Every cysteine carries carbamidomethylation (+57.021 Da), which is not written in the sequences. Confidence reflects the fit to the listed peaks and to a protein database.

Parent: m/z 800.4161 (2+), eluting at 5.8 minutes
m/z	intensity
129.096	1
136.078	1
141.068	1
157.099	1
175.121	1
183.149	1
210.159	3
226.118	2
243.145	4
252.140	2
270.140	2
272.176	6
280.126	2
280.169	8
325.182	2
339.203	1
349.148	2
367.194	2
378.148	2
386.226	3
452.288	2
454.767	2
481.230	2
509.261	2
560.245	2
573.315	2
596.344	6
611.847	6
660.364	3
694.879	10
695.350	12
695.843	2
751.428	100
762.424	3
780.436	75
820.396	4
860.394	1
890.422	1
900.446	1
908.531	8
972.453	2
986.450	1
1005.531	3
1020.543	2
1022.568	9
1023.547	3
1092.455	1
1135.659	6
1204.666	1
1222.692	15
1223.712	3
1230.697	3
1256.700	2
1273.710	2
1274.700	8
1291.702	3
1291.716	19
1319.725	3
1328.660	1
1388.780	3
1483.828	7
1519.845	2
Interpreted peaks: y1 at 175.121 | y2 at 272.176 | y5 at 596.344 | y7 at 780.436 | y8 at 908.531 | y8²⁺ at 454.767 | y9 at 1022.568 | y10 at 1135.659 | y11 at 1222.692 | y11²⁺ at 611.847 | y12²⁺ at 695.350 | b3 at 378.148 | b7 at 820.396 | b12 at 1328.660 | y7-H2O at 762.424 | y9-NH3 at 1005.531 | y11-H2O at 1204.666 | y12-H3PO4 at 1291.716 | y13-H3PO4 at 1388.780 | y13-H3PO4²⁺ at 694.879 | b3-H3PO4 at 280.169 | b4-H3PO4 at 367.194 | b5-H2O at 560.245 | b12-H3PO4 at 1230.697 | a2 at 183.149 | precursor-H3PO4²⁺ at 751.428 | internal NK at 243.145
Assignment: IPS(ph)SINKPSPINPR
Certainty: high, 99%
Modifications: phosphorylation on S3
Molecular formula: C67H115N20O23P
Mass error: -0.3 ppm
Share of listed intensity explained: 80%
Bonds covered: 9 of 13
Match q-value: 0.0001
Neutral mass: 1598.818 Da
Order not shown by the fragments: I1-P2, P8-S9, P10-N12

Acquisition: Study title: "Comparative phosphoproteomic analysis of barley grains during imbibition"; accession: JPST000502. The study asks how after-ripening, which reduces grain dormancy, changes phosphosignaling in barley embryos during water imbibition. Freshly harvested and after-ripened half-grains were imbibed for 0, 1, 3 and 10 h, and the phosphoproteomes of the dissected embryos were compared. Embryos from imbibed half-grains were extracted in 8 M urea, digested with Lys-C and trypsin, and SDB-XC desalted. Phosphopeptides were enriched by HAMMOC titania tips and analysed by LC-MS/MS on a TripleTOF 5600. The sample: organism: Hordeum vulgare; strain: Golden Promise; material: embryo; extract: phosphopeptide enrichment (HAMMOC, titania). Enzyme used for proteolysis: trypsin. MS instrument: TripleTOF 5600.